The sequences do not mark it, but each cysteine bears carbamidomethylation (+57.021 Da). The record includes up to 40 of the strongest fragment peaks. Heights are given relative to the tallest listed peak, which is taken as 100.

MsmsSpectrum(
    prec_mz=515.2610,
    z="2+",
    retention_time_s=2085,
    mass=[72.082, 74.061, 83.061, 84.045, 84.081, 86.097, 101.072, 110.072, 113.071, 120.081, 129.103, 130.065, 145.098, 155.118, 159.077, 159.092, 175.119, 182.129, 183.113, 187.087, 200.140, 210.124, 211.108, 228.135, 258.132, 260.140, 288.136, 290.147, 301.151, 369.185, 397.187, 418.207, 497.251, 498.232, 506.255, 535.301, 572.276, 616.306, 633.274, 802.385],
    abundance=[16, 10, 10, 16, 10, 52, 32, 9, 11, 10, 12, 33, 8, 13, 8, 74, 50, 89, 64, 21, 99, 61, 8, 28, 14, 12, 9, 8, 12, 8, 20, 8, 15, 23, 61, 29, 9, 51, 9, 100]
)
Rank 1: QVWTPQDR
How sure: very strong
Other contenders: n/a
Modified residues: none
Elemental formula: C45H68N14O14
Theoretical neutral mass: 1028.5039 Da
Error: +3.4 ppm
Protein: Midasin (MDN1, Q9NU22)
Position in protein: 34-41
Protein's organism: Homo sapiens
Stretches of unproven order: Q1-V2
Identified fragments: 175.119 (y1); 290.147 (y2); 418.207 (y3); 258.132 (y4^2); 616.306 (y5); 802.385 (y6); 228.135 (b2); 210.124 (b2-H2O); 211.108 (b2-NH3); 397.187 (b3-NH3); 497.251 (b4-H2O); 498.232 (b4-NH3); 101.072 (a1); 200.140 (a2); 506.255 (p-H2O^2); 260.140 (internal-WT-CO); 288.136 (internal-WT); 72.082 (immonium V); 74.061 (immonium T); 84.045 (immonium Q-NH3); 159.092 (immonium W)

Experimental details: Biological source: Homo sapiens. Sample conditions: treatment: SP1 motif DNA; method: label-free; digestion: trypsin and LysC. The proteins underwent trypsin digestion. The fragments were produced by HCD.